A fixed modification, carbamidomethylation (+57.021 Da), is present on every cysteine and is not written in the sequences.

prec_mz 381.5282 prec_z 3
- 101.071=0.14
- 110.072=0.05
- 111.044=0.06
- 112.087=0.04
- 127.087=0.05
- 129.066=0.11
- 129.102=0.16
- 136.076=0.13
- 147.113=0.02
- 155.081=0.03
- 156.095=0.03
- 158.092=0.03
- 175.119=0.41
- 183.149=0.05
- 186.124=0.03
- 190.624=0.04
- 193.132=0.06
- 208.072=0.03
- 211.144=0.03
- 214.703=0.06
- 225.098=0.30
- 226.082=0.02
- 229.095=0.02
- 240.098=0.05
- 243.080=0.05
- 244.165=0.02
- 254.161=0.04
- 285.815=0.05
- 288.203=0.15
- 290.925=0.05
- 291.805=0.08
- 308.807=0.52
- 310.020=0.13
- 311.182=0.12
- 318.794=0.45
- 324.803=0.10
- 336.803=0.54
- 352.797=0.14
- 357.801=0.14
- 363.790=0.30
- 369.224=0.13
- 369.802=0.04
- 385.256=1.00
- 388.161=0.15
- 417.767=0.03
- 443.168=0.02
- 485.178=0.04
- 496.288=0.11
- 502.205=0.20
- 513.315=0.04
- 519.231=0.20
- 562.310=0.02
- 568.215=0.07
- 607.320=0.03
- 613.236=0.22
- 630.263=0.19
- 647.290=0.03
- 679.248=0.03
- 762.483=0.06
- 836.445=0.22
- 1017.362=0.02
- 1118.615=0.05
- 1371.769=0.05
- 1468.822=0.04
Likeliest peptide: SHYNQQPLR
Confidence in the match: 99%
Other candidates: none
Modified residues: none; Formula: C49H75N17O15; Calculated monoisotopic mass: 1141.5629 Da; Precursor error: -0.1 ppm; Explained intensity: 42%; Backbone bonds with an ion: 7 of 8; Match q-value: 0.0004; Precursor neutral mass: 1141.563 Da; Order not fixed by the main ion series: S1-H2
Fragment annotation:
101.071 immonium Q
110.072 immonium H
112.087 immonium R-NH3
136.076 immonium Y
158.092 y1-NH3
175.119 y1
193.132 y3++
225.098 b2
288.203 y2
385.256 y3
388.161 b3
485.178 b4-NH3
496.288 y4-NH3
502.205 b4
513.315 y4
613.236 b5-NH3
630.263 b5

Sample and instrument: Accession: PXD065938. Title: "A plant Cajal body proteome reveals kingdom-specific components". Species: Nicotiana benthamiana. The proteins had been digested by trypsin. Multiply charged fragments may be listed at their singly charged m/z, since the data were charge-deconvoluted.